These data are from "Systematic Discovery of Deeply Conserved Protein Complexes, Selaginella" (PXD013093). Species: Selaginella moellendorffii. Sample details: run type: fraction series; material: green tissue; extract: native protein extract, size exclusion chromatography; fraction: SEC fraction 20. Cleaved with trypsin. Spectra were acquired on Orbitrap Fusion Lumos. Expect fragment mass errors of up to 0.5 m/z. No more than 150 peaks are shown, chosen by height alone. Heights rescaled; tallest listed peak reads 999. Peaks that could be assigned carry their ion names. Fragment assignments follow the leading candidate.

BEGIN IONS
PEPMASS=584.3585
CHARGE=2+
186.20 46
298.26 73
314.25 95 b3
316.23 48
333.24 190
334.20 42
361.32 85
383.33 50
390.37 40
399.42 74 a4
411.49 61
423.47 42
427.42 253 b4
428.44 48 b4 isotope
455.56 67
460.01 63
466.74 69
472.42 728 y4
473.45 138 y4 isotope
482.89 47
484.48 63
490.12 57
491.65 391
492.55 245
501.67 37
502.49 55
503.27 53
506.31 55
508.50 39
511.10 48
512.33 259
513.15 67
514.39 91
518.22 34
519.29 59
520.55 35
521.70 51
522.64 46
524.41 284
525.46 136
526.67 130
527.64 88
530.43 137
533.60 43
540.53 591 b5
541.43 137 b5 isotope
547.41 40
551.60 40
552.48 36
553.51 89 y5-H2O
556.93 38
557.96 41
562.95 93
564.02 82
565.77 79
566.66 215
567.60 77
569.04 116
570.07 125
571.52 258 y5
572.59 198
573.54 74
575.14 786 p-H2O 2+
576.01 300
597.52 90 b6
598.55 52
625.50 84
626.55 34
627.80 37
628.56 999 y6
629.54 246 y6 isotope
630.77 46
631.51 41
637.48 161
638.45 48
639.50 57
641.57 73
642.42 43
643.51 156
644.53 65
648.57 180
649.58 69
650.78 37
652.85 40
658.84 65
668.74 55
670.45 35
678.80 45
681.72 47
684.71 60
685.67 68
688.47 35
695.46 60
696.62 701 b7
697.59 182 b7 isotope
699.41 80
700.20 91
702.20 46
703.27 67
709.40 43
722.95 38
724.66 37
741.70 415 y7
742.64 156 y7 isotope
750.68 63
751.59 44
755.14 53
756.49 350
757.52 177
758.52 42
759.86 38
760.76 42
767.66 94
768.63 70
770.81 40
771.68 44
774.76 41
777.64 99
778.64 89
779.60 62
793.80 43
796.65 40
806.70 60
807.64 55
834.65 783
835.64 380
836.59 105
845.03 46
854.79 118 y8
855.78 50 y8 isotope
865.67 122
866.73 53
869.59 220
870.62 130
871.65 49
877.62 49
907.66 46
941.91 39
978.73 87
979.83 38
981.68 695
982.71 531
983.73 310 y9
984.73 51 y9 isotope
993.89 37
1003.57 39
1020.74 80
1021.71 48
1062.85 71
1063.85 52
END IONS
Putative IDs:
1. IAEIIGVPSIR - confident
Mods: none
Molecular formula: C53H94N14O15
Precursor mass error: +0.1 ppm
Explained intensity: 35%
Observed mass: 1166.702 Da